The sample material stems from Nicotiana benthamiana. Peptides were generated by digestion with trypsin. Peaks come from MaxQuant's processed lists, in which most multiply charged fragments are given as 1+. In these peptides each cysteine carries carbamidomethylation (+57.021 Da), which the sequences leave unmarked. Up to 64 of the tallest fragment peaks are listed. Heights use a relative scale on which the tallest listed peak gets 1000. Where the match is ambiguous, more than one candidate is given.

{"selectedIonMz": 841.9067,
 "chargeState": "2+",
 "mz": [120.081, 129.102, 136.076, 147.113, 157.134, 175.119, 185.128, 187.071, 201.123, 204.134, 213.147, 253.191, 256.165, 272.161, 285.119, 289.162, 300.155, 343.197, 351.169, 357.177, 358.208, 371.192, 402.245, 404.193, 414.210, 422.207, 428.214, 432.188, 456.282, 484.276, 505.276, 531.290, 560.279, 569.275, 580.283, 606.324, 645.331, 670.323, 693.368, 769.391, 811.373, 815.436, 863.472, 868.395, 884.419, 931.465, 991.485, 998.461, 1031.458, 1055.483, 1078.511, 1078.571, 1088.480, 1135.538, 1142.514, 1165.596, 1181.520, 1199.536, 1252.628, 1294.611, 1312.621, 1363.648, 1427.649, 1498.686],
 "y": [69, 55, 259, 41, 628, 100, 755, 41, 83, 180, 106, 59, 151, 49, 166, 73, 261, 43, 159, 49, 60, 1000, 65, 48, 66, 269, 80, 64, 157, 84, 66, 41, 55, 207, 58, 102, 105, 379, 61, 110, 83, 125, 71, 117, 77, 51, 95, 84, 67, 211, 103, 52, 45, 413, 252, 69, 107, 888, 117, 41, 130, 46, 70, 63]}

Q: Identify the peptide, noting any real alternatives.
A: AIADIGSGNDVTFAM(+15.99)GK
Assignment confidence: confident
Could also be: none

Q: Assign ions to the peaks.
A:
- 371.192: b4+
- 1199.536: y12+
- 185.128: b2+
- 157.134: a2+
- 1135.538: y12-CH4SO+
- 670.323: y6+
- 422.207: y4+
- 300.155: int. IAD
- 1142.514: y11+
- 1055.483: y10+
- 569.275: y5+
- 204.134: y2+
- 351.169: y3+
- 456.282: a5+
- 256.165: b3+
- 1312.621: y13+
- 769.391: y7+
- 1181.520: y12-H2O+
- 1078.511: y11-CH4SO+
- 606.324: y6-CH4SO+
- 991.485: y10-CH4SO+
- 998.461: y9+
- 484.276: b5+
- 201.123: int. VT
- 884.419: y8+
- 1427.649: y14+
- 120.081: Imm-F
- 505.276: y5-CH4SO+
- 1498.686: y15+
- 358.208: y4-CH4SO+
- 129.102: y1-H2O+
- 357.177: int. ADIG
- 1363.648: y14-CH4SO+
- 343.197: a4+
- 147.113: y1+
- 187.071: int. AD
- 1294.611: y13-H2O+

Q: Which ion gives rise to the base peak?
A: The peak at m/z 371.192 is assigned to b4+, which represents the first 4 residues (AIAD), charge 1+.

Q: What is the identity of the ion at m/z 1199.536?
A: At m/z 1199.536: y12+, corresponding to the last 12 residues (GSGNDVTFAMGK), charge 1+.